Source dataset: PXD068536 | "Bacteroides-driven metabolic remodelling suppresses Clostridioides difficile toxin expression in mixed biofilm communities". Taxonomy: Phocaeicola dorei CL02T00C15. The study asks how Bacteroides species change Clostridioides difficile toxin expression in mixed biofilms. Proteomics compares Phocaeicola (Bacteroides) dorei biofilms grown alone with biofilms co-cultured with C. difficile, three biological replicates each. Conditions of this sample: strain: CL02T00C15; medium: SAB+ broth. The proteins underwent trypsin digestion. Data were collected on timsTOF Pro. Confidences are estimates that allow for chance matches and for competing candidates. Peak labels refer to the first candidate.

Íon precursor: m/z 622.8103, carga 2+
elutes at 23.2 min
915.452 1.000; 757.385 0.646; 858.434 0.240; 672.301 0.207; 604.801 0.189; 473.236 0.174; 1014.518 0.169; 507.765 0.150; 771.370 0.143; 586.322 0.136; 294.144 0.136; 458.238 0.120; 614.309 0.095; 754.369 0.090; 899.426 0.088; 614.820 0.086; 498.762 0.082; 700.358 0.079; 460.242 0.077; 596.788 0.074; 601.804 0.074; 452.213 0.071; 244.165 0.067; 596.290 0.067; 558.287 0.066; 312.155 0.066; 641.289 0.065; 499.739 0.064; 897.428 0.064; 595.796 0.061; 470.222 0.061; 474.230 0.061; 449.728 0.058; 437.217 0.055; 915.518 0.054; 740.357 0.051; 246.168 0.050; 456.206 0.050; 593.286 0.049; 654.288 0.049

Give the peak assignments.
mz,ion
244.165,y2+
473.236,y4+
586.322,y5+
700.358,y6+
757.385,y7+
858.434,y8+
915.452,y9+
458.238,y9++
1014.518,y10+
507.765,y10++
558.287,y11++
456.206,y4-NH3+
740.357,y7-NH3+
498.762,y10-H2O++
312.155,b3-H2O+
470.222,b5-H2O+
641.289,b7-H2O+
754.369,b8-H2O+

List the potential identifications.
- ETVGTGNINDPK (prob. 0.99)

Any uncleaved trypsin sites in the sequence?
The peptide contains none.